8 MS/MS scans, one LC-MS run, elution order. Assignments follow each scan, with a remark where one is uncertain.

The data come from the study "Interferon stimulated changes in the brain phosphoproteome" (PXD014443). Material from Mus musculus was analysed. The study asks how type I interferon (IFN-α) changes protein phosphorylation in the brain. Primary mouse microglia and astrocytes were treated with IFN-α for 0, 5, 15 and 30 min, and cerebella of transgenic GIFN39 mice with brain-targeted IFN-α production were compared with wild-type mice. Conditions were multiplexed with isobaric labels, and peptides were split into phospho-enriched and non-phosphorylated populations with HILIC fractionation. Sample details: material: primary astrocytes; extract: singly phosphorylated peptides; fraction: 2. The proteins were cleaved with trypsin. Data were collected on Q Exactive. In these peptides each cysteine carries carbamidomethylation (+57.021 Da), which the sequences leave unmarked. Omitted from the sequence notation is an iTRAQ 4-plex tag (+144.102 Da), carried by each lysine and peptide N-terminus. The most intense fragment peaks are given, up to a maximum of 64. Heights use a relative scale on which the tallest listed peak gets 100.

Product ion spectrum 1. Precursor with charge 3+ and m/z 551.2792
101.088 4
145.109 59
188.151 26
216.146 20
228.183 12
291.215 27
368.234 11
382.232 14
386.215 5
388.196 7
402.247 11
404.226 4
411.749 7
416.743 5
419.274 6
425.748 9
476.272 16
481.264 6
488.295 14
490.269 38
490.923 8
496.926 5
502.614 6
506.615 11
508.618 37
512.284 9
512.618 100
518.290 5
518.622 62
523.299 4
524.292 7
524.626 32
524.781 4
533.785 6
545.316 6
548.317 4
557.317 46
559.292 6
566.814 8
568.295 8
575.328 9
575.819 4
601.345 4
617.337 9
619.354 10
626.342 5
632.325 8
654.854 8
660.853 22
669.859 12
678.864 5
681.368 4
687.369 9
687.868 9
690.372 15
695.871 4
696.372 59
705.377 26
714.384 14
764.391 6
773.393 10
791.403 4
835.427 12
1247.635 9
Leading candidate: ASTSKSESS(+79.97)QK, probability 0.90; or ASTSKSES(+79.97)SQK, probability 0.10
The peaks do not settle the modification site.
Modified residues: phosphorylation on S9
Explained intensity: 39%
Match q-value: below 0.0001
Explained peaks (best match):
  145.109 intact tag
  188.151 a(1)
  216.146 b(1)
  291.215 y(1)
  382.232 b(5)++
  386.215 b(3)-H2O
  402.247 y(2)-NH3
  404.226 b(3)
  416.743 b(6)-H2O++
  419.274 y(2)
  425.748 b(6)++
  481.264 b(7)-H2O++
  488.295 y(3)-H3PO4
  490.269 b(7)++
  518.622 prec-H3PO4+++
  524.781 b(8)-H2O++
  533.785 b(8)++
  548.317 int STSK
  568.295 b(9)-H3PO4++
  575.328 y(4)-H3PO4
  575.819 y(8)-H3PO4++
  626.342 y(9)-H3PO4++
  632.325 b(10)-H3PO4++
  669.859 y(10)-H3PO4++
  791.403 y(6)-H3PO4

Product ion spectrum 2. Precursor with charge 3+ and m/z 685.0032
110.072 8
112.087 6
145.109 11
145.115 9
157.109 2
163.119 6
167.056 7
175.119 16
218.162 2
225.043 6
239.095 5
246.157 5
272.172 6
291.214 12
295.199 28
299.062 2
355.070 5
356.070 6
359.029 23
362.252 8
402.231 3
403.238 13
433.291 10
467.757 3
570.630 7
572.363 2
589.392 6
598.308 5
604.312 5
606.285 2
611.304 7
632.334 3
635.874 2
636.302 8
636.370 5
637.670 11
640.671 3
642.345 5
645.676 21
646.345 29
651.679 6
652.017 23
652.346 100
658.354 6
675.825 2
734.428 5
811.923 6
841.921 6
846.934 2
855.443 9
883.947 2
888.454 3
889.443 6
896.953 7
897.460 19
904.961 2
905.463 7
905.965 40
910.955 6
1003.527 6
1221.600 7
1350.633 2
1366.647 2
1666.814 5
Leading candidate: TSKES(+79.97)MSETDRAAK, probability 0.65; or TSKESMS(+79.97)ETDRAAK, probability 0.35
The peaks do not settle the modification site.
Explained peaks (best match):
  112.087 imm(R-NH3)
  145.109 intact tag
  218.162 a(1)
  246.157 b(1)
  291.214 y(1)
  295.199 y(4)++
  362.252 y(2)
  402.231 b(5)-H3PO4++
  403.238 y(6)++
  433.291 y(3)
  467.757 y(7)++
  572.363 y(4)-NH3
  589.392 y(4)
  611.304 y(10)-H3PO4++
  652.346 prec-H3PO4+++
  675.825 y(11)-H3PO4++
  734.428 b(4)
  811.923 y(12)-H3PO4++
  855.443 y(13)-H3PO4++
  1003.527 y(8)-H2O
  1221.600 y(10)-H3PO4
  1350.633 y(11)-H3PO4
  1366.647 b(10)-H3PO4

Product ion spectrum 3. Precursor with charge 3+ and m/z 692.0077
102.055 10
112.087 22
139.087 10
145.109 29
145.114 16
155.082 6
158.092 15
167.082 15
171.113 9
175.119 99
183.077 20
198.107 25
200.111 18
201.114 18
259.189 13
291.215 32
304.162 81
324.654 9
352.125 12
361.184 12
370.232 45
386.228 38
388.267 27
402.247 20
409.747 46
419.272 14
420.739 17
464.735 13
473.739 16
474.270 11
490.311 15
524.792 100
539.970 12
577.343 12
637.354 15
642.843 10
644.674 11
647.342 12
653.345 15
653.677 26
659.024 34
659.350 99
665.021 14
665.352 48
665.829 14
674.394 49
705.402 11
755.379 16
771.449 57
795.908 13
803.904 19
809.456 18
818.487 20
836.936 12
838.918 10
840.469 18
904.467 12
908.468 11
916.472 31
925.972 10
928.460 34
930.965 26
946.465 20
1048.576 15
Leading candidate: RS(+79.97)PTSTGDTELKEER, probability 0.98
Modified residues: phosphorylation on S2
Explained intensity: 47%
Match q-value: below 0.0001
Explained peaks:
  102.055 imm(E)
  112.087 imm(R-NH3)
  145.109 intact tag
  158.092 y(1)-NH3
  175.119 y(1)
  304.162 y(2)
  324.654 b(4)-H2O++
  370.232 b(2)-H3PO4
  402.247 int KE
  409.747 y(5)++
  464.735 b(8)-H3PO4++
  474.270 y(6)++
  524.792 y(7)++
  659.350 prec-H3PO4+++
  705.402 y(4)
  755.379 y(12)++
  803.904 y(13)++
  818.487 y(5)
  836.936 b(13)-H3PO4++
  928.460 b(8)-H3PO4
  1048.576 y(7)

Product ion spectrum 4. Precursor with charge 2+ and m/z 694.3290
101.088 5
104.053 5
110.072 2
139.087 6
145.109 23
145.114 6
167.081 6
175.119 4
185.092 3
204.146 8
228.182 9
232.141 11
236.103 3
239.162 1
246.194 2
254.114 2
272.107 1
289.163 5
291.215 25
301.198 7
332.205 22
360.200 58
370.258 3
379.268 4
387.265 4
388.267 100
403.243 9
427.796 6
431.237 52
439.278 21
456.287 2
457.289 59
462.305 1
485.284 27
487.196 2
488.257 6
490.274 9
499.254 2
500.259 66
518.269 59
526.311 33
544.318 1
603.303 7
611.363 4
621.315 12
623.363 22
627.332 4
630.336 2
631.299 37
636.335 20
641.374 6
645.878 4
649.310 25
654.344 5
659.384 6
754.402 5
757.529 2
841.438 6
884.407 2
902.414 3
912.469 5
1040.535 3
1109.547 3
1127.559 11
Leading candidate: SGAASMPSS(+79.97)PK, probability 0.95; or SGAASMPS(+79.97)SPK, probability 0.05
The peaks do not settle the modification site.
Modified residues: phosphorylation on S9
Explained intensity: 70%
Explained peaks (best match):
  104.053 imm(M)
  145.109 intact tag
  167.081 int PS-H2O
  185.092 int PS
  204.146 a(1)
  232.141 b(1)
  289.163 b(2)
  291.215 y(1)
  332.205 a(3)
  360.200 b(3)
  370.258 y(2)-H2O
  388.267 y(2)
  403.243 a(4)
  431.237 b(4)
  457.289 y(3)-H3PO4
  490.274 a(5)
  500.259 b(5)-H2O
  518.269 b(5)
  544.318 y(4)-H3PO4
  621.315 a(6)
  631.299 b(6)-H2O
  641.374 y(5)-H3PO4
  649.310 b(6)
  902.414 b(9)-H3PO4

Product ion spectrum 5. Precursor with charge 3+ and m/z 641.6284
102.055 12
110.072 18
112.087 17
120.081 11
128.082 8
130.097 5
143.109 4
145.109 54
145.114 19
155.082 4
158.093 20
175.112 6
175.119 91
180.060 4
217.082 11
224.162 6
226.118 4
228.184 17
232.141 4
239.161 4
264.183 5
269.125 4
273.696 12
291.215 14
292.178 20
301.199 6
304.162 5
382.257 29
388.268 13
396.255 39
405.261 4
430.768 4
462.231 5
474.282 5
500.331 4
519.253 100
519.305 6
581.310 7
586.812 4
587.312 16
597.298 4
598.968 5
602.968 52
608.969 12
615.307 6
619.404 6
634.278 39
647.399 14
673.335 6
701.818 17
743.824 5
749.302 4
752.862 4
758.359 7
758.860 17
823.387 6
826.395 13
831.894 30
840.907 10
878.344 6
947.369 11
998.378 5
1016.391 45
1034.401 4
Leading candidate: FLNKSS(+79.97)EDDGASER, probability 0.80; or FLNKS(+79.97)SEDDGASER, probability 0.15
The peaks do not settle the modification site.
Explained peaks (best match):
  102.055 imm(E)
  112.087 imm(R-NH3)
  120.081 imm(F)
  145.109 intact tag
  158.093 y(1)-NH3
  175.119 y(1)
  217.082 int SE
  264.183 a(1)
  292.178 b(1)
  304.162 y(2)
  396.255 b(4)++
  405.261 b(2)
  430.768 b(5)-H2O++
  462.231 y(4)
  474.282 b(6)-H3PO4++
  500.331 int LNK
  519.253 y(5)
  519.305 b(3)
  608.969 prec-H3PO4+++
  634.278 y(6)
  749.302 y(7)
  878.344 y(8)
  947.369 y(9)-H3PO4
  1034.401 y(10)-H3PO4

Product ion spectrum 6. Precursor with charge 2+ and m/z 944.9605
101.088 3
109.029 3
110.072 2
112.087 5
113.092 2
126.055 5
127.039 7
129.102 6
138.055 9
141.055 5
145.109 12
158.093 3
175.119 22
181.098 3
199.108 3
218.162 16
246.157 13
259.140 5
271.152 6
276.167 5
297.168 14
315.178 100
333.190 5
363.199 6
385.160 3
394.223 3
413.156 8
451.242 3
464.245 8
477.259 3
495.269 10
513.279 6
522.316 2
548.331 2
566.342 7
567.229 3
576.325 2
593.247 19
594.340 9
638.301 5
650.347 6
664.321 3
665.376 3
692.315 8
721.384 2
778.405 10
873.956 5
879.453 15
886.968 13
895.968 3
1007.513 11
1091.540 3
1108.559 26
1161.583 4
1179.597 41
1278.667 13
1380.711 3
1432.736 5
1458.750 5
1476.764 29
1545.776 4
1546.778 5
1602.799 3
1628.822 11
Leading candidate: TS(+79.97)PTVATQTGASVTSTR, probability 0.99
Modified residues: phosphorylation on S2
Explained intensity: 73%
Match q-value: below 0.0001
Explained peaks:
  112.087 imm(R-NH3)
  145.109 intact tag
  158.093 y(1)-NH3
  175.119 y(1)
  181.098 int PT-H2O
  199.108 int PT
  218.162 a(1)
  246.157 b(1)
  259.140 y(2)-NH3
  276.167 y(2)
  315.178 b(2)-H3PO4
  363.199 y(3)
  385.160 a(2)
  413.156 b(2)
  464.245 y(4)
  513.279 b(4)-H3PO4
  593.247 b(4)-H2O
  650.347 y(6)
  692.315 b(5)-H2O
  721.384 y(7)
  778.405 y(8)
  879.453 y(9)
  895.968 prec-H3PO4++
  1007.513 y(10)
  1091.540 y(11)-NH3
  1108.559 y(11)
  1161.583 y(12)-H2O
  1179.597 y(12)
  1278.667 y(13)
  1458.750 y(15)-H2O
  1476.764 y(15)
  1545.776 y(16)-H3PO4
  1546.778 y(16)-H3PO4 13C

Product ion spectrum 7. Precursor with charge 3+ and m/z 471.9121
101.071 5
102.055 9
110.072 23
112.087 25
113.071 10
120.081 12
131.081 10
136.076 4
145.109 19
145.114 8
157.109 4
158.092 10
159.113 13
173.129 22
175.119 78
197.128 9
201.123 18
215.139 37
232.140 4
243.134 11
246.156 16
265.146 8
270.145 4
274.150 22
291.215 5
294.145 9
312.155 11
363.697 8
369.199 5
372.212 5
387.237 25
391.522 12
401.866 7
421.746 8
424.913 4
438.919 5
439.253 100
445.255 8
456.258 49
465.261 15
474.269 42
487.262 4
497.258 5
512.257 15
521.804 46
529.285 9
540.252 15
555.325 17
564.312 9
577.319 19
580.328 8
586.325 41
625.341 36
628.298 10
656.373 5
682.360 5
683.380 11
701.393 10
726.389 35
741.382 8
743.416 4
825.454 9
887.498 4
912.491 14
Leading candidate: ELSVTIS(+79.97)RER, probability 0.95
Modified residues: phosphorylation on S7
Explained intensity: 58%
Explained peaks:
  102.055 imm(E)
  112.087 imm(R-NH3)
  145.109 intact tag
  157.109 y(1)-H2O
  158.092 y(1)-NH3
  173.129 int LS-CO
  175.119 y(1)
  197.128 int TI-H2O
  201.123 int LS
  215.139 int TI
  246.156 a(1)
  265.146 y(4)-H3PO4++
  274.150 b(1)
  372.212 y(6)-H3PO4++
  387.237 b(2)
  421.746 y(7)-H3PO4++
  439.253 prec-H3PO4+++
  456.258 b(3)-H2O
  465.261 y(8)-H3PO4++
  474.269 b(3)
  521.804 y(9)-H3PO4++
  529.285 y(4)-H3PO4
  555.325 b(4)-H2O
  656.373 b(5)-H2O
  743.416 y(6)-H3PO4

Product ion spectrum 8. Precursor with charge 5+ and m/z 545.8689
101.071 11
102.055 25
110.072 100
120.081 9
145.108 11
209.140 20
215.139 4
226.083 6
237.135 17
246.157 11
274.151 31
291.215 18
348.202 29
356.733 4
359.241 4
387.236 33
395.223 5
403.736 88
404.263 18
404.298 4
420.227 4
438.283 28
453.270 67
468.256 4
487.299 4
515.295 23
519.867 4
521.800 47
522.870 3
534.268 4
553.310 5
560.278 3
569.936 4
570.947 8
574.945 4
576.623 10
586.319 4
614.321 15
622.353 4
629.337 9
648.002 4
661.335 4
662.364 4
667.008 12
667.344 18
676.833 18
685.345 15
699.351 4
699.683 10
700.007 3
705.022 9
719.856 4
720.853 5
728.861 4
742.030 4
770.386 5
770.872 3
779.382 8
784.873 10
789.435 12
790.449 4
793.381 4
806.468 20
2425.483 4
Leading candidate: EIQNGTLRES(+79.97)DSEHVPRDFK, probability 0.75; or EIQNGT(+79.97)LRESDSEHVPRDFK, probability 0.15; or EIQNGTLRESDS(+79.97)EHVPRDFK, probability 0.05
The peaks do not settle the modification site.
Explained peaks (best match):
  101.071 imm(Q)
  102.055 imm(E)
  110.072 imm(H)
  120.081 imm(F)
  145.108 intact tag
  209.140 int HV-CO
  215.139 int TL
  237.135 int HV
  246.157 a(1)
  274.151 b(1)
  291.215 y(1)
  348.202 y(7)+++
  359.241 a(2)
  387.236 b(2)
  395.223 y(5)-NH3++
  403.736 y(5)++
  420.227 y(9)+++
  438.283 y(2)
  453.270 y(6)++
  468.256 int VPRD
  487.299 a(3)
  515.295 b(3)
  521.800 y(7)++
  553.310 y(3)
  586.319 y(8)++
  629.337 b(4)
  685.345 b(11)-H3PO4++
  728.861 b(12)-H3PO4++
  770.386 b(6)-NH3
  789.435 y(5)-NH3
  793.381 b(13)-H3PO4++
  806.468 y(5)